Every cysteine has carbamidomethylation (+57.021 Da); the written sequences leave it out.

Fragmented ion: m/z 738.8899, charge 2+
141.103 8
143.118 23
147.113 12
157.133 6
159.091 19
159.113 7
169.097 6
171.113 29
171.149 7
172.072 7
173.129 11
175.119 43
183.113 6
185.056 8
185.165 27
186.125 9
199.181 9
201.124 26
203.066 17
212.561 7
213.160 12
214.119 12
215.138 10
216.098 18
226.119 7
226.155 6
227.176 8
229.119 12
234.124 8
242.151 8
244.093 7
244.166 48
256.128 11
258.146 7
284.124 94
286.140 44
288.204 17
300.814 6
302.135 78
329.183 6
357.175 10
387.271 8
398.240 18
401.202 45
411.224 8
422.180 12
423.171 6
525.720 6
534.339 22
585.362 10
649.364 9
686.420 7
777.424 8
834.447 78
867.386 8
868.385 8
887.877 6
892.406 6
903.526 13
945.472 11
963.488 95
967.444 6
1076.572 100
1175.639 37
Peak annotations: 1076.572 -> y9 | 963.488 -> y8 | 284.124 -> b3-H2O | 834.447 -> y7 | 302.135 -> b3 | 401.202 -> b4 | 175.119 -> y1 | 1175.639 -> y10 | 185.165 -> VI-CO internal | 534.339 -> y4 | 216.098 -> QD-CO internal | 288.204 -> y2 | 203.066 -> b2 | 213.160 -> VI internal | 945.472 -> y8-H2O | 649.364 -> y5 | 185.056 -> b2-H2O | 387.271 -> y3 | 777.424 -> y6 | 244.093 -> QD internal
Rank 1: DSVVIEGQDFVLR
Probability correct: 0.99
Modifications: none; Chemical formula: C65H105N17O22; Bond coverage: 11 of 12; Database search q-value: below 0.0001; Taxon: Rattus norvegicus; Precursor neutral mass: 1475.765 Da; Order not fixed by the main ion series: D1-S2

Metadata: The sample is from Rattus norvegicus. The sample: strain: Sprague-Dawley; material: liver; treatment: disulfiram; dose: 100 mg/kg body weight; medium: standard diet; time: 12 weeks. Digest: trypsin. Which instrument and fragmentation? Q Exactive and HCD.